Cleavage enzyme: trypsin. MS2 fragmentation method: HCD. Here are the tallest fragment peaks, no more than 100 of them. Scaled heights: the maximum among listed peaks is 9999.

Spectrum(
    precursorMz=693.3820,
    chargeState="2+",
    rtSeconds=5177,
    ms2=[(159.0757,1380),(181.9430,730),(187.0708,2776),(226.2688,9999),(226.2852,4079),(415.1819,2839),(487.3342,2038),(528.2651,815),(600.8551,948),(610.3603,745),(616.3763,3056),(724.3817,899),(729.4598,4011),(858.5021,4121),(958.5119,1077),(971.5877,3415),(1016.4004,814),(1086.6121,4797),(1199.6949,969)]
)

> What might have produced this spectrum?
DALDLELEALRK
Probability correct: 99%

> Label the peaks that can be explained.
487.3342 -> y4 | 616.3763 -> y5 | 729.4598 -> y6 | 858.5021 -> y7 | 971.5877 -> y8 | 1086.6121 -> y9 | 1199.6949 -> y10 | 187.0708 -> b2 | 415.1819 -> b4 | 528.2651 -> b5 | 159.0757 -> a2

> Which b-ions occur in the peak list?
b2, b4 and b5.

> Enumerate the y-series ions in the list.
y4, y5, y6, y7, y8, y9 and y10.

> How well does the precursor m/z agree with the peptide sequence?
Against the calculated m/z of 693.3854, the error is -4.9 ppm.